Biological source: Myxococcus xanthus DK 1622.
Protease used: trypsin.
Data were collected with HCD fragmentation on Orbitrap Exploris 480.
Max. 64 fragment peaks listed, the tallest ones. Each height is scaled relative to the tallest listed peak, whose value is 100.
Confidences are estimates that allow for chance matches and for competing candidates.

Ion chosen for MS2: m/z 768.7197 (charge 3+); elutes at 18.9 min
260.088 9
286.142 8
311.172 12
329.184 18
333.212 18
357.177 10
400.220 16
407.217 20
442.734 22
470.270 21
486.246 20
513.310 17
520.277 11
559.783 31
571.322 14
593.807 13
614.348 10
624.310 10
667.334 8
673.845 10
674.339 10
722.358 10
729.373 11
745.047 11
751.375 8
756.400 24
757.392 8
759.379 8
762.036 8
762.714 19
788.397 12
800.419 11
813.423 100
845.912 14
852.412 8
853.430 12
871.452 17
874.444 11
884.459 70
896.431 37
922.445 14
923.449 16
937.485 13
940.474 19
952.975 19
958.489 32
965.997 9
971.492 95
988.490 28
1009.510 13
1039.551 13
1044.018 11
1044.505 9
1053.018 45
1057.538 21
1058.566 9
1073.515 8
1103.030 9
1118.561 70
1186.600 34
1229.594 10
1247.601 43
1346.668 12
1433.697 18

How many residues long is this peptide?
It has 23 residues.

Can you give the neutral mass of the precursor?
2303.137 Da, i.e. (m/z − 1.00728) × 3.

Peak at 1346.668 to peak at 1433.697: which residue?
The difference is 87.029, which corresponds to serine (S), residue mass 87.032.

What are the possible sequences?
1. AKEALTDAASVEFSAGGQTHSVK (99%)

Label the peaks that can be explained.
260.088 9 ?
286.142 8 ?
311.172 12 b_3-H2O
329.184 18 b_3
333.212 18 y_3
357.177 10 ?
400.220 16 b_4
407.217 20 y_8^2+
442.734 22 y_9^2+
470.270 21 y_4
486.246 20 y_10^2+
513.310 17 b_5
520.277 11 b_11-H2O^2+
559.783 31 y_11^2+
571.322 14 y_5
593.807 13 b_12^2+
614.348 10 b_6
624.310 10 y_12^2+
667.334 8 b_13^2+
673.845 10 y_13^2+
674.339 10 ?
722.358 10 ?
729.373 11 b_7
745.047 11 y_22^3+
751.375 8 ?
756.400 24 y_7
757.392 8 ?
759.379 8 ?
762.036 8 ?
762.714 19 prec-H2O^3+
788.397 12 y_16^2+
800.419 11 b_8
813.423 100 y_8
845.912 14 y_17^2+
852.412 8 ?
853.430 12 b_9-H2O
871.452 17 b_9
874.444 11 ?
884.459 70 y_9
896.431 37 y_18^2+
922.445 14 ?
923.449 16 ?
937.485 13 ?
940.474 19 b_10-H2O
952.975 19 y_19^2+
958.489 32 b_10
965.997 9 ?
971.492 95 y_10
988.490 28 y_20^2+
1009.510 13 ?
1039.551 13 b_11-H2O
1044.018 11 y_21-H2O^2+
1044.505 9 y_21-NH3^2+
1053.018 45 y_21^2+
1057.538 21 b_11
1058.566 9 ?
1073.515 8 ?
1103.030 9 ?
1118.561 70 y_11
1186.600 34 b_12
1229.594 10 y_12-H2O
1247.601 43 y_12
1346.668 12 y_13
1433.697 18 y_14